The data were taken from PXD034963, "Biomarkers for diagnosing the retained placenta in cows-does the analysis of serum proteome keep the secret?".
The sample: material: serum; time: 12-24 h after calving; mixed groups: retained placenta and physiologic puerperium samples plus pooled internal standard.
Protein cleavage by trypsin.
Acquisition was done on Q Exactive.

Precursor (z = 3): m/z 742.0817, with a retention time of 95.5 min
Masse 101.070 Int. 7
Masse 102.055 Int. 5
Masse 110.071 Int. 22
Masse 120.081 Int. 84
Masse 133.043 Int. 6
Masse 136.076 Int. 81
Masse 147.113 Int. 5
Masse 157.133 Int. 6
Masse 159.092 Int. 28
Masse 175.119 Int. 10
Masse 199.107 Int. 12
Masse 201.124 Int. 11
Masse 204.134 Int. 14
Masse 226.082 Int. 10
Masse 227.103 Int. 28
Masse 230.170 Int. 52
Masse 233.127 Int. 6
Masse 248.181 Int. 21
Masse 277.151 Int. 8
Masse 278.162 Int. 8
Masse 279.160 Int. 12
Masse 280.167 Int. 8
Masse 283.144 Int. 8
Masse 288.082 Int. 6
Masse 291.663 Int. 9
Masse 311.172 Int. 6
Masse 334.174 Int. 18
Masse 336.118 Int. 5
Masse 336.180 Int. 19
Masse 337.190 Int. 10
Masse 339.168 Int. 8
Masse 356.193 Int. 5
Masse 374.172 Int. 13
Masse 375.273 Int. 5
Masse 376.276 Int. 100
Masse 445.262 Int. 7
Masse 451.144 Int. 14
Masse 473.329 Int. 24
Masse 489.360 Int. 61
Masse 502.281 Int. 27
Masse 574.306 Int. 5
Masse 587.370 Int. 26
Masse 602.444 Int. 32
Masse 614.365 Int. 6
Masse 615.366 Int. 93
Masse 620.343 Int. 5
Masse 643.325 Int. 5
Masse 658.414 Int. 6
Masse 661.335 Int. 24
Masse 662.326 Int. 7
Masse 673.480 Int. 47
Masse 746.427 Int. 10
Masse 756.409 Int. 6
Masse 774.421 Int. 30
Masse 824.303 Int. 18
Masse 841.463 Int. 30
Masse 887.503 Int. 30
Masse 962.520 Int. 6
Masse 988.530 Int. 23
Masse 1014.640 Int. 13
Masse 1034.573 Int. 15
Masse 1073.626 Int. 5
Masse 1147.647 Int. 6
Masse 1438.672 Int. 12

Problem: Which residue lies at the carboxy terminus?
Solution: K = lysine.

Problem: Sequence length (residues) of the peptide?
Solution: A total of 16 residues.

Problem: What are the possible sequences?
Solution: [+229.1629]-SQGIPEFYGDDIALLK[+229.1629] (near certain, 99%)

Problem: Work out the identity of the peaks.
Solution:
mz,ion
376.276,y_1
615.366,b_4
120.081,immonium F
136.076,immonium Y
489.360,y_2
230.170,cleaved tag
673.480,y_4
602.444,y_3
841.463,b_6
227.103,internal PE
502.281,b_3
587.370,a_4
988.530,b_7
451.144,internal YGDD
374.172,internal PEF
199.107,internal PE-CO
1438.672,b_11
445.262,b_2
101.070,immonium Q
288.082,internal GDD
102.055,immonium E
336.118,internal YGD

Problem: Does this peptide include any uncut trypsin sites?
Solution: No, none.

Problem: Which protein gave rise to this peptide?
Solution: Complement C2 (C2, Q3SYW2), residues 552 to 567.

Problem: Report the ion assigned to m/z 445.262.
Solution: Peak m/z 445.262 -> b_2: the first 2 residues (SQ), charge 1+.